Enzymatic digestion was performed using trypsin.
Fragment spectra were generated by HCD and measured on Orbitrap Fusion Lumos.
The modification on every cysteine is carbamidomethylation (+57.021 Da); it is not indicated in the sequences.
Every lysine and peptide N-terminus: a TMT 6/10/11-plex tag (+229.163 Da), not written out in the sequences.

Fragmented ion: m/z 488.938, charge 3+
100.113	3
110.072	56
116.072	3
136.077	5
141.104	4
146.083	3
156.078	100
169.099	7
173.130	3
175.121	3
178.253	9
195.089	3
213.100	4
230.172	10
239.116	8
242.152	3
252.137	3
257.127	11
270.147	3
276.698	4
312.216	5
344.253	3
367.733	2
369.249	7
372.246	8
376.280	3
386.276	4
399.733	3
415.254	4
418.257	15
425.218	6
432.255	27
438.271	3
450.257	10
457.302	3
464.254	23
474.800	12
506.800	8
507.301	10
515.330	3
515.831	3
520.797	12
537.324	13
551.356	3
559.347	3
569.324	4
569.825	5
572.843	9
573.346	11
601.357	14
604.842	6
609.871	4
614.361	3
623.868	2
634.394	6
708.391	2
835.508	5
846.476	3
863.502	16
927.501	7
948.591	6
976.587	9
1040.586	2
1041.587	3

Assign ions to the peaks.
156.078 → y1 +H
257.127 → y2 +T
425.218 → y4 +PA
386.276 → b1 +R
399.733 → b5^2+
927.501 → b6 +E
464.254 → b6^2+
1040.586 → b7 +I
520.797 → b7^2+
569.324 → b8^2+ +P
604.842 → b9^2+ +A
239.116 → y2-18
634.394 → b4-17
863.502 → b6-64
976.587 → b7-64
141.104 → internal PA-28
169.099 → internal PA
252.137 → internal PAT-18
270.147 → internal PAT
110.072 → immonium H
230.172 → intact tag
569.825 → b8^2+ iso1
1041.587 → b7 iso1

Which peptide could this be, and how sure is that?
RPPAM[+15.9949]EIPATH [95%]

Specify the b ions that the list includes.
b1, b5, b6, b7, b8 and b9.